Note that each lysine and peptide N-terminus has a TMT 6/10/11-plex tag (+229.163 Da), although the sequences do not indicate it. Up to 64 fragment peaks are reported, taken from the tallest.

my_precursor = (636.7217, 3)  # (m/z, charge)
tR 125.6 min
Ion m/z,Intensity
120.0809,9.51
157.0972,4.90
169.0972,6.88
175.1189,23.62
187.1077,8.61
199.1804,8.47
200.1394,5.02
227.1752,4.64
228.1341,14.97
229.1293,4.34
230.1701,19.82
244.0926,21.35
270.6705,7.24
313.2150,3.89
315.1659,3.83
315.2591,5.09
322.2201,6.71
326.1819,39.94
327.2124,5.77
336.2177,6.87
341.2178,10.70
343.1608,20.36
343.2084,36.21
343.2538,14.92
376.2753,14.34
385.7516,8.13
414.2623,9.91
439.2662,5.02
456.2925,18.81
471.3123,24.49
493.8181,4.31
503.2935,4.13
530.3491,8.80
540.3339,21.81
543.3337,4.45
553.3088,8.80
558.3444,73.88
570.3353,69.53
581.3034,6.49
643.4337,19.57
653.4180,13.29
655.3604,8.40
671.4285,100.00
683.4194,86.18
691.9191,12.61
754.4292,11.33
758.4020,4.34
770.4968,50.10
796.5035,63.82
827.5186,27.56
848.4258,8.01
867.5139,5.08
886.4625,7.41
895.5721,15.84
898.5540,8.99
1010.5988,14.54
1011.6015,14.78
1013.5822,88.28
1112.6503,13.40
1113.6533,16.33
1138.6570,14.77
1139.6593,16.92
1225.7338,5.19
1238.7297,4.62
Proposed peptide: LQSIVGADVLINLPAR [confident, 99%]
Modifications: only the fixed ones
Calculated monoisotopic mass: 1907.1407 Da
Mass error: +1.4 ppm
Intensity explained: 86%
Bonds covered: 14 of 15
Measured neutral mass: 1907.143 Da
Order not shown by the fragments: P14-A15
Ions assigned:
| m/z | ion |
|---|---|
| 671.4285 | b4 |
| 1013.5822 | b8 |
| 683.4194 | y6 |
| 558.3444 | b3 |
| 570.3353 | y5 |
| 796.5035 | y7 |
| 770.4968 | b5 |
| 326.1819 | y3-NH3 |
| 343.2084 | y3 |
| 827.5186 | b6 |
| 471.3123 | b2 |
| 175.1189 | y1 |
| 540.3339 | b3-H2O |
| 244.0926 | int(GAD) |
| 343.1608 | int(VGAD) |
| 230.1701 | tag ion |
| 643.4337 | a4 |
| 456.2925 | y4 |
| 1139.6593 | y11 iso1 |
| 1113.6533 | b9 iso1 |
| 895.5721 | y8 |
| 228.1341 | int(IN) |
| 343.2538 | b1 |
| 1011.6015 | y9 iso1 |
| 1138.6570 | y11 |
| 1010.5988 | y9 |
| 1112.6503 | b9 |
| 653.4180 | b4-H2O |
| 341.2178 | int(LIN) |
| 898.5540 | b7 |
| 530.3491 | a3 |
| 553.3088 | y5-NH3 |
| 199.1804 | int(LI-CO) |
| 169.0972 | int(PA) |
| 1225.7338 | b10 |
| 315.2591 | a1 |
| 200.1394 | int(IN-CO) |
| 439.2662 | y4-NH3 |
| 157.0972 | int(VG) |
| 227.1752 | int(LI) |
| 229.1293 | y2-NH3 |

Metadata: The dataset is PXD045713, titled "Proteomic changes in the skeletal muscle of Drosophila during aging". The biological material was derived from Drosophila melanogaster. Sample details: run type: fraction series; strain: w1118; material: thorax (skeletal muscle), male; mixed conditions: age 1 week and 8 weeks; fraction: 11. Proteins were subjected to digestion with trypsin. Data were collected with HCD fragmentation on Orbitrap Fusion.